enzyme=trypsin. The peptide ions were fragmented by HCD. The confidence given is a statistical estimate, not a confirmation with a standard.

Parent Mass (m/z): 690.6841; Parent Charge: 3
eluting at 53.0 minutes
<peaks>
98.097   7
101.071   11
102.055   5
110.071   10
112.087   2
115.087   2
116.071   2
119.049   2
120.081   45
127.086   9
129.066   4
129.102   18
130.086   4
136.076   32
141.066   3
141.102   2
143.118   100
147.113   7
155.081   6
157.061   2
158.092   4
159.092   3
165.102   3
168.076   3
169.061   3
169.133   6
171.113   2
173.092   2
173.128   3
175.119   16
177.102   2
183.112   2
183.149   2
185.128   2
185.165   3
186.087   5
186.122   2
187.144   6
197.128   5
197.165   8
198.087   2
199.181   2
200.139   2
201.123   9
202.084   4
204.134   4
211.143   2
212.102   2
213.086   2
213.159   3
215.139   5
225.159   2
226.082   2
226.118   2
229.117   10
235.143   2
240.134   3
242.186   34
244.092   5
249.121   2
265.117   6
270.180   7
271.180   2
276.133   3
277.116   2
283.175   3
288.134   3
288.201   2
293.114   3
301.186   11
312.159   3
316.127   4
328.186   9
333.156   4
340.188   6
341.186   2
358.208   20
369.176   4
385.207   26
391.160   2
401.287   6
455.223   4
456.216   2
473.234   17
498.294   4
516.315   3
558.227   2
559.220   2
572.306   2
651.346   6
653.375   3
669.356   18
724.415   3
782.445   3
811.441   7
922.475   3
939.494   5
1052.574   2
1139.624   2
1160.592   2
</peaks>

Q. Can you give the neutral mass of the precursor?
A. (m/z − 1.00728) × 3 = 2069.030 Da.

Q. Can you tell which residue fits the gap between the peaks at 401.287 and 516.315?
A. gap=115.028; residue=aspartate (D); residue mass=115.027

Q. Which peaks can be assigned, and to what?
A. 101.071 a1, 110.071 imm. H, 112.087 imm. R-NH3, 120.081 imm. F, 158.092 a2, 168.076 b2-H2O, 169.061 b2-NH3, 175.119 y1, 186.087 b2, 271.180 y2-NH3, 288.201 y2, 316.127 b3-NH3, 333.156 b3, 391.160 int FQD, 401.287 y3, 498.294 y4-H2O, 516.315 y4, 558.227 b5-H2O, 559.220 b5-NH3, 653.375 y5, 724.415 y6, 811.441 y7, 922.475 y8-NH3, 939.494 y8, 1052.574 y9, 1139.624 y10

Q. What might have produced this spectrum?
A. QGFQDIGANSLQSAHDLLR
Confidence: almost certain, 99%

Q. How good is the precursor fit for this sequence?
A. Computed m/z 690.6836, giving +0.7 ppm error.

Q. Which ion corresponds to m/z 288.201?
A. m/z 288.201 is labelled y2, which refers to the last 2 residues (LR), charge 1+.

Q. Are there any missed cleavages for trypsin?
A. None.